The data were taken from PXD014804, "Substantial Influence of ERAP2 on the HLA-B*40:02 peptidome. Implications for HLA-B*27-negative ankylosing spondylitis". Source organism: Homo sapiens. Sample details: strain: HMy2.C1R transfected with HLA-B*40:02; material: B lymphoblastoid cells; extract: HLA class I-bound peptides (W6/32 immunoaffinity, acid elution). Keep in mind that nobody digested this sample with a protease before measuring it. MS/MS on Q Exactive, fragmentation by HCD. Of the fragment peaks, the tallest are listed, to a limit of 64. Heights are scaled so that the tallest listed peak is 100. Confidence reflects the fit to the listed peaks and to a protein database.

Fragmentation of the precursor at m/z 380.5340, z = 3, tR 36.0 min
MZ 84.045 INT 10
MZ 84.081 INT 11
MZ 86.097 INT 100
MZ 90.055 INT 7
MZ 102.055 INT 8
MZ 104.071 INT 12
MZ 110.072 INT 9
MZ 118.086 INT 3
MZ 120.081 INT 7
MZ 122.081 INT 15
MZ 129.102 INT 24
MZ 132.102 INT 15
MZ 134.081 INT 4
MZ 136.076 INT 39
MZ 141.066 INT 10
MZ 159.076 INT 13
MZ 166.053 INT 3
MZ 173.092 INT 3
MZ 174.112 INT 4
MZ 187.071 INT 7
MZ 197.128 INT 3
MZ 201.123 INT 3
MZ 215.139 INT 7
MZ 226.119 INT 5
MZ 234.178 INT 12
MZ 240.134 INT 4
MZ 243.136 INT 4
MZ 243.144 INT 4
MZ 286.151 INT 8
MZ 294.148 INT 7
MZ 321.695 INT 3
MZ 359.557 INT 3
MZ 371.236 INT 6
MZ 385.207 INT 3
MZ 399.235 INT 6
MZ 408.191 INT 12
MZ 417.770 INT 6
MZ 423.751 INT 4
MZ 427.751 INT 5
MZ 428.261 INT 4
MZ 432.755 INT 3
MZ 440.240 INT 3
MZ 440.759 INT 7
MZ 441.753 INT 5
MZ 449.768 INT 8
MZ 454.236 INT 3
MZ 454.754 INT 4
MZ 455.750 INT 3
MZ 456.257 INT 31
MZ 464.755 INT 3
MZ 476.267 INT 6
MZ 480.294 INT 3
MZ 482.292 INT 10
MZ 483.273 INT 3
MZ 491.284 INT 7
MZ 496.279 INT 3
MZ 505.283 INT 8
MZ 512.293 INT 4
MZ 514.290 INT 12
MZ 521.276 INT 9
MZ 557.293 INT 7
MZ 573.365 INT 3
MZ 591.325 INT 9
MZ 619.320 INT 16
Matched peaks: 166.053 (y1 +M(+15.99)) | 294.148 (y2 +K) | 408.191 (y3 +N) | 521.276 (y4 +L) | 286.151 (b2 +RE) | 399.235 (b3 +L) | 456.257 (b4 +G) | 619.320 (b5 +Y) | 371.236 (a3) | 428.261 (a4) | 591.325 (a5) | 215.139 (internal EL-CO) | 243.136 (internal EL) | 243.144 (internal NK) | 84.045 (Imm-E-H2O) | 84.081 (Imm-K-NH3) | 86.097 (Imm-L/I) | 102.055 (Imm-E) | 136.076 (Imm-Y)
Putative peptide: RELGYLNKM(+15.99) [almost certain, 99%]
Molecular formula: C49H82N14O15S | Intensity explained: 51% | Bond coverage: 7 of 8 | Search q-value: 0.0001 | Neutral mass: 1138.580 Da